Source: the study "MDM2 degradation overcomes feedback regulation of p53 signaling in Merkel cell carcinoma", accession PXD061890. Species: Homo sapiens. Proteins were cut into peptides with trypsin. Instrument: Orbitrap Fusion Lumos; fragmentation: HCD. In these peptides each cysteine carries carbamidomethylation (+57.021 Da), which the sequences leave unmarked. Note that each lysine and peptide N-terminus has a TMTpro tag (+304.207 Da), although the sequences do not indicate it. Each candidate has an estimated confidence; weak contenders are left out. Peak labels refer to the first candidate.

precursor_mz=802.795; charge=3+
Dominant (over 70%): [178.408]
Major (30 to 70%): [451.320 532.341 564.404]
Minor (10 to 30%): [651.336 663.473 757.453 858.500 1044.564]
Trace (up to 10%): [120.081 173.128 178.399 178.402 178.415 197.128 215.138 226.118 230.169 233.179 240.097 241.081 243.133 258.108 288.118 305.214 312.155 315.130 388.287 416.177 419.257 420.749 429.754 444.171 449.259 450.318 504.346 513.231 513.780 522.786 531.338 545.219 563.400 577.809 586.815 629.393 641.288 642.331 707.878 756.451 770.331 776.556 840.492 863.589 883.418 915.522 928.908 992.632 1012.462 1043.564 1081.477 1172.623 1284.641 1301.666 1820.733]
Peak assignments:
  451.320 y1
  564.404 y2
  663.473 y3
  776.556 y4
  863.589 y5
  992.632 y6
  419.257 b1
  532.341 b2
  629.393 b3
  757.453 b4
  858.500 b5
  915.522 b6
  1044.564 b7
  1172.623 b8
  1301.666 b9
  840.492 b5-H2O
  1284.641 b9-NH3
  504.346 a2
  215.138 internal-EL-CO
  226.118 internal-PQ
  240.097 internal-EQ-H2O
  243.133 internal-EL
  258.108 internal-EQ
  288.118 internal-TGE
  315.130 internal-GEQ
  416.177 internal-QTGE
  444.171 internal-GEQE
  513.231 internal-PQTGE
  641.288 internal-PQTGEQ
  305.214 whole tag
Peptide matches:
1) NLPQTGEQELESLVLK: 99%
Modifications: only the fixed ones | Monoisotopic mass: 2405.3663 Da | Backbone bonds with an ion: 15 of 15 | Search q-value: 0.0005 | Protein match: Phosphatidylinositol 3,4,5-trisphosphate 5-phosphatase 2 (INPPL1, O15357) | Position in protein: 252-267 | Order not fixed by the main ion series: none